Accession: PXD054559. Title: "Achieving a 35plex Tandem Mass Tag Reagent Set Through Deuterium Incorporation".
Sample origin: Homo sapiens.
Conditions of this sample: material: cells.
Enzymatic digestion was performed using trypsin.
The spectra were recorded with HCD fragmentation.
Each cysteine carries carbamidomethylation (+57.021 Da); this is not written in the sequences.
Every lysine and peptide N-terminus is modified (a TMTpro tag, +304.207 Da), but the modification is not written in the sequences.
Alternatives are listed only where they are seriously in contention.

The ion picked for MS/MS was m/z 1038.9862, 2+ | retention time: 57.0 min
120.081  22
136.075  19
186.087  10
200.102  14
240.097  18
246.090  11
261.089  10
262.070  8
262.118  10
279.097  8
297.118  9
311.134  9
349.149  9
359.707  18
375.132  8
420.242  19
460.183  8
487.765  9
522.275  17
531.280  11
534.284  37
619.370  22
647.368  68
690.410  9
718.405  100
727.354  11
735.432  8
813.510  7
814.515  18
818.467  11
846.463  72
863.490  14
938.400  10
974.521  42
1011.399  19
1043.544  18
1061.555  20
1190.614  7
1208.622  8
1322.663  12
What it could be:
1. DNLAQQSFNMEQANY [99%]
Mods: only the fixed ones | Mass error: +1.7 ppm | Cleavages seen: 9 of 14 | Taxon: Homo sapiens
Identified fragments:
120.081  22 imm(F)
136.075  19 imm(Y)
186.087  10 int. AN
200.102  14 int. AQ
240.097  18 unknown
246.090  11 int. NM
261.089  10 int. ME
262.070  8 unknown
262.118  10 int. FN
279.097  8 y2-NH3
297.118  9 unknown
311.134  9 unknown
349.149  9 y3-H2O
359.707  18 unknown
375.132  8 int. NME
420.242  19 b1
460.183  8 int. MEQA
487.765  9 unknown
522.275  17 unknown
531.280  11 unknown
534.284  37 b2
619.370  22 a3
647.368  68 b3
690.410  9 a4
718.405  100 b4
727.354  11 unknown
735.432  8 unknown
813.510  7 unknown
814.515  18 unknown
818.467  11 a5
846.463  72 b5
863.490  14 unknown
938.400  10 unknown
974.521  42 b6
1011.399  19 unknown
1043.544  18 b7-H2O
1061.555  20 b7
1190.614  7 b8-H2O
1208.622  8 b8
1322.663  12 b9